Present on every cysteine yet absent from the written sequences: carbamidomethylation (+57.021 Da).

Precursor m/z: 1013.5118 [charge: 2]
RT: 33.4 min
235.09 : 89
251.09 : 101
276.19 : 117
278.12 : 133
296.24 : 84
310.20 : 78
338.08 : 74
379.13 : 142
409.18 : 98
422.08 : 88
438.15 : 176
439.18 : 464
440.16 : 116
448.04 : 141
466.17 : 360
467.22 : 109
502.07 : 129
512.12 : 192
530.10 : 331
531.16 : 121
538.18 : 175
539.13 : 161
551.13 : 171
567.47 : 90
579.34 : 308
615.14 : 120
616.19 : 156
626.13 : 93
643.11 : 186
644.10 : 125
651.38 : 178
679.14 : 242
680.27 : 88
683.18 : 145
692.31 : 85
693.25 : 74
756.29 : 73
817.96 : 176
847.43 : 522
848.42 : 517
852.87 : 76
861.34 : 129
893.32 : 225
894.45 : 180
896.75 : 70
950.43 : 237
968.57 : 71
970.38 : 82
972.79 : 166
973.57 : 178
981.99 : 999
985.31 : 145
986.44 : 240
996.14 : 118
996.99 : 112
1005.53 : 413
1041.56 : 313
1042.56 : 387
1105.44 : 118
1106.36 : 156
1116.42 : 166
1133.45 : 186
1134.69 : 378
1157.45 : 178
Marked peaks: 276.19 is y2; 439.18 is y3; 538.18 is y4; 651.38 is y5; 847.43 is y7; 1041.56 is y9; 692.31 is y12 2+; 896.75 is y16 2+; 235.09 is b2; 530.10 is b5; 643.11 is b6; 756.29 is b7; 985.31 is b9; 1042.56 is b10; 422.08 is y3-NH3; 512.12 is b5-H2O; 968.57 is b9-NH3; 278.12 is a3; 502.07 is a5; 615.14 is a6; 440.16 is y3 M+1; 531.16 is b5 M+1
Possible peptides:
1) SM[+15.9949]ASHILNDGHPVLVYTR (0.99)
Formula: C88H140N26O27S
Monoisotopic mass: 2025.0102 Da
Precursor error: -0.6 ppm
Share of listed intensity explained: 34%
Backbone bonds with an ion: 11 of 17
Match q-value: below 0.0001
Protein: Uncharacterized oxidoreductase YkwC (ykwC, O34948)
Protein's organism: Bacillus subtilis
Order taken from the database: S1-M2, A3-H5, N8-D9, P12-V13, T17-R18

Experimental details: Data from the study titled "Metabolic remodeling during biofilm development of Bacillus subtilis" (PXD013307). The sample was taken from Bacillus subtilis subsp. subtilis NCIB 3610 = ATCC 6051 = DSM 10. Experimental condition: strain: NCIB 3610; material: pellicle biofilm cells; time: 28 h. The proteins were cleaved with trypsin. Note that fragmentation was by HCD. Expect fragment mass errors of up to 0.5 m/z.